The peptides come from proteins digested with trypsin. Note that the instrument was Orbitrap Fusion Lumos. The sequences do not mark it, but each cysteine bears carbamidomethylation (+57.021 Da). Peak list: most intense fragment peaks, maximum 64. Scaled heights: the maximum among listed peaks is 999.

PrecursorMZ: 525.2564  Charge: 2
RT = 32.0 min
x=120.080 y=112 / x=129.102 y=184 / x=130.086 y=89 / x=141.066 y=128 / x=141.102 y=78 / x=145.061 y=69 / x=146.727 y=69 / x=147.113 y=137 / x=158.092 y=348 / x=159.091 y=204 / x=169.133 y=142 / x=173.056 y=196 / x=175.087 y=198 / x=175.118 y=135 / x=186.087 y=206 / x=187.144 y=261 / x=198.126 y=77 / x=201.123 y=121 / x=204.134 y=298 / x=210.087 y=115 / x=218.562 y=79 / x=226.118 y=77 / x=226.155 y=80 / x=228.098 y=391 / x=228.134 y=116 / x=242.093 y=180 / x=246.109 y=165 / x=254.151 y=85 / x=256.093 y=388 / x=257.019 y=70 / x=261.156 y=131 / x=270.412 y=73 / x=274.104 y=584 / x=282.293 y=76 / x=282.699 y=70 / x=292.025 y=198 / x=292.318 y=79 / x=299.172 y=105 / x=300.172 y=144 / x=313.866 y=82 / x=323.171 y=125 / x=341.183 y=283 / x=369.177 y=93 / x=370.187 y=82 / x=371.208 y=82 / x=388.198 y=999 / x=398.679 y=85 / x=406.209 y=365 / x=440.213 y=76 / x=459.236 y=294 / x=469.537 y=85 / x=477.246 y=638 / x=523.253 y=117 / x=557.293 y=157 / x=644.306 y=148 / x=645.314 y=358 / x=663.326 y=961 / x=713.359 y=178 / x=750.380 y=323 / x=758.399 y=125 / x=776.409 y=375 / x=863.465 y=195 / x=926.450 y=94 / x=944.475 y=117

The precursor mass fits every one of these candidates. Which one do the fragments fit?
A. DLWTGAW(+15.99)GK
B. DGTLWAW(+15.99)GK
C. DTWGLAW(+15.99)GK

Chosen: B (DGTLWAW(+15.99)GK). A count of matched b and y ions gives 5 for A, 9 for B and 5 for C.

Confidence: 0.90
Peak labels: 129.102 [y1-H2O], 130.086 [y1-NH3], 145.061 [a2], 147.113 [y1], 159.091 [immonium W], 173.056 [b2], 204.134 [y2], 246.109 [a3], 256.093 [b3-H2O], 274.104 [b3], 369.177 [b4-H2O], 371.208 [int LWA], 388.198 [y3-H2O], 406.209 [y3], 459.236 [y4-H2O], 477.246 [y4], 644.306 [b6], 663.326 [y5], 776.409 [y6]